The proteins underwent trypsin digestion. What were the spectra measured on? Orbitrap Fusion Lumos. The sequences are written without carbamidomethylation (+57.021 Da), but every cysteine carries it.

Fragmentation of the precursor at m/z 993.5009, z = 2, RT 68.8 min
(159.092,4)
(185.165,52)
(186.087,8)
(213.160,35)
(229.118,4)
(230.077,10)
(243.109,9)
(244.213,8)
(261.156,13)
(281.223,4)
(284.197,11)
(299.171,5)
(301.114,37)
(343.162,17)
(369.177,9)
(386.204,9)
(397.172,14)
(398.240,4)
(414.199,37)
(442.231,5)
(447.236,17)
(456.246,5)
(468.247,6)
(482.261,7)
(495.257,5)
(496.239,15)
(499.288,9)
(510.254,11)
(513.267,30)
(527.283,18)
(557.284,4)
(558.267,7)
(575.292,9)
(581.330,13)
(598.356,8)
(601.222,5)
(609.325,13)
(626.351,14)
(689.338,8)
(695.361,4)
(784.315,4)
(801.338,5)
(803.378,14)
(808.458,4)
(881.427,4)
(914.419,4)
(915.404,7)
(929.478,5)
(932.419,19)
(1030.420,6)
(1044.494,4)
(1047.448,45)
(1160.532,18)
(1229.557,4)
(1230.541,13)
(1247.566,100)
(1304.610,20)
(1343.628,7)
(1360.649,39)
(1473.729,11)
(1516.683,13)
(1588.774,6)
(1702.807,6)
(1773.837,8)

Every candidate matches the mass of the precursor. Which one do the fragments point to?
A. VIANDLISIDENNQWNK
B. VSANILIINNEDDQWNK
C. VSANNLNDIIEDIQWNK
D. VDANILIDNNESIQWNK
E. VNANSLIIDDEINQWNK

Candidate A, VIANDLISIDENNQWNK.

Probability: 0.99
Peaks accounted for: 1247.566 y10, 185.165 a2, 1047.448 y8, 1360.649 y11, 301.114 internal AND, 414.199 internal IAND, 213.160 b2, 513.267 b5, 932.419 y7, 1160.532 y9, 343.162 internal NDL, 447.236 y3, 496.239 b5-NH3, 626.351 b6, 803.378 y6, 1230.541 y10-NH3, 609.325 b6-NH3, 261.156 y2, 1473.729 y12, 284.197 b3, 230.077 internal ND, 243.109 internal NQ, 575.292 y4, 598.356 a6, 1773.837 y15, 186.087 internal AN, 689.338 y5, 558.267 y4-NH3, 1343.628 y11-NH3, 915.404 y7-NH3, 1702.807 y14, 1588.774 y13, 1030.420 y8-NH3, 299.171 internal IAN, 456.246 internal NDLI, 495.257 b5-H2O, 914.419 y7-H2O, 808.458 b8-H2O, 229.118 internal DL, 398.240 b4, 159.092 W immonium, 1229.557 y10-H2O, 557.284 y4-H2O